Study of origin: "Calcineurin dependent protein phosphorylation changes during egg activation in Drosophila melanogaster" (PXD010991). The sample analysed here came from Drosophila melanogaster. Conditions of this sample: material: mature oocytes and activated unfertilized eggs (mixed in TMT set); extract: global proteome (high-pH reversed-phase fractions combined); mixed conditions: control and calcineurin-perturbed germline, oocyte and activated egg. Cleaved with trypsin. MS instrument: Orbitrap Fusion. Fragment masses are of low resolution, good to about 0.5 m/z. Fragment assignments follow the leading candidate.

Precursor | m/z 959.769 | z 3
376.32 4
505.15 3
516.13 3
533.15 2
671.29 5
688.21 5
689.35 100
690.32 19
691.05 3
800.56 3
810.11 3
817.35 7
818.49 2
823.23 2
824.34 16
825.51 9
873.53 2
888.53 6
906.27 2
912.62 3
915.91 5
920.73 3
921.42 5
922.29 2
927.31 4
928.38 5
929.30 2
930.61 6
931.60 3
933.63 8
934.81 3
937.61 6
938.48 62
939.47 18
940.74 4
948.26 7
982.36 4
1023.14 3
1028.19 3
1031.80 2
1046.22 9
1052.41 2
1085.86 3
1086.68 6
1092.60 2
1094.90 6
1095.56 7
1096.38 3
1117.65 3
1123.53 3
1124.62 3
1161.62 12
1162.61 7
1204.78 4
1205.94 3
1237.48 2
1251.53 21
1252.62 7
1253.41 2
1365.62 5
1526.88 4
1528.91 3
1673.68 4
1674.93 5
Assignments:
* 689.35 = y(4)
* 817.35 = y(5)
* 888.53 = y(6)
* 1117.65 = y(8)
* 810.11 = y(13) 2+
* 1237.48 = y(20) 2+
* 533.15 = b(3)
* 824.34 = b(5)
* 938.48 = b(6)
* 1092.60 = b(8)
* 1673.68 = b(13)
* 1251.53 = b(21) 2+
* 671.29 = y(4)-H2O
* 1161.62 = b(9)-H3PO4
* 1046.22 = b(18)-H3PO4 2+
* 690.32 = y(4) M+1
* 818.49 = y(5) M+1
* 825.51 = b(5) M+1
* 939.47 = b(6) M+1
* 1162.61 = b(9)-H3PO4 M+1
Best candidate: [TMT6plex]-SSEQYNPGS[Phospho]PTSESNDAQPSEK[TMT6plex]
Probability correct: 90%
Chemical formula: C110[13C]8H184N29[15N]2O50P
Cleavages seen: 12 of 21
Protein match: Pre-mRNA-processing factor 39 (Prp39, Q7KRW8)
Location: 300-321
Taxon: Drosophila melanogaster
Neutral mass: 2876.285 Da